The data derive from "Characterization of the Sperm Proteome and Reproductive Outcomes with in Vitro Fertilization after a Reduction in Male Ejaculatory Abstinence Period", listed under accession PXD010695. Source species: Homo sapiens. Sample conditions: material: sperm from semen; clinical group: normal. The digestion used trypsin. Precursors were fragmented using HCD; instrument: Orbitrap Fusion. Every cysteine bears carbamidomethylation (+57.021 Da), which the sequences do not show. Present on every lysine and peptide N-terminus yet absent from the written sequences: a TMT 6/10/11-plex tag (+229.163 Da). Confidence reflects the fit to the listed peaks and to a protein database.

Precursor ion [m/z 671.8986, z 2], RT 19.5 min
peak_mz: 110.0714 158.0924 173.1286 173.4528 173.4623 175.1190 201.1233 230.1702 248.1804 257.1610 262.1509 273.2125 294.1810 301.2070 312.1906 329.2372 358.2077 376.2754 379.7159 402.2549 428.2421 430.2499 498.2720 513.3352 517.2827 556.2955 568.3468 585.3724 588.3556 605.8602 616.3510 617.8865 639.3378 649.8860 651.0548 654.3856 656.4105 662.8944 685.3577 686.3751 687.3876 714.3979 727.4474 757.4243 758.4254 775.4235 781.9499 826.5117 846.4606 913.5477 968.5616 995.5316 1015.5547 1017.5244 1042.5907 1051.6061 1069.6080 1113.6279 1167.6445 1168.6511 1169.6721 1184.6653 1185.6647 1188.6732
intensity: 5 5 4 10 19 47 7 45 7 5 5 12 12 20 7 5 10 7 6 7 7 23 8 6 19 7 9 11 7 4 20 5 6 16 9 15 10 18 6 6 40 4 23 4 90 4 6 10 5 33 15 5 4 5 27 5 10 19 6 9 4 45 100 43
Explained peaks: 175.1190 y1 | 585.3724 y5 | 656.4105 y6 | 727.4474 y7 | 826.5117 y8 | 913.5477 y9 | 1042.5907 y10 | 301.2070 b1 | 430.2499 b2 | 517.2827 b3 | 616.3510 b4 | 687.3876 b5 | 758.4254 b6 | 968.5616 b8 | 1069.6080 b9 | 158.0924 y1-NH3 | 257.1610 y2-NH3 | 358.2077 y3-NH3 | 568.3468 y5-NH3 | 1051.6061 b9-H2O | 273.2125 a1 | 402.2549 a2 | 588.3556 a4 | 662.8944 p-H2O²⁺ | 173.1286 TV-CO internal | 201.1233 TV internal | 294.1810 PIT-H2O internal | 312.1906 PIT internal | 230.1702 tag ion
Proposed peptide: AESVAAPITVR
Assignment confidence: 99%
Modified residues: only the fixed ones; Chemical formula: C56[13C]4H104N15[15N]O18; Calculated mass: 1341.7819 Da; Intensity explained: 57%; Cleavages seen: 9 of 10; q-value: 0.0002; From protein: Ubiquitin carboxyl-terminal hydrolase 47 (USP47, Q96K76); Protein positions: 725-735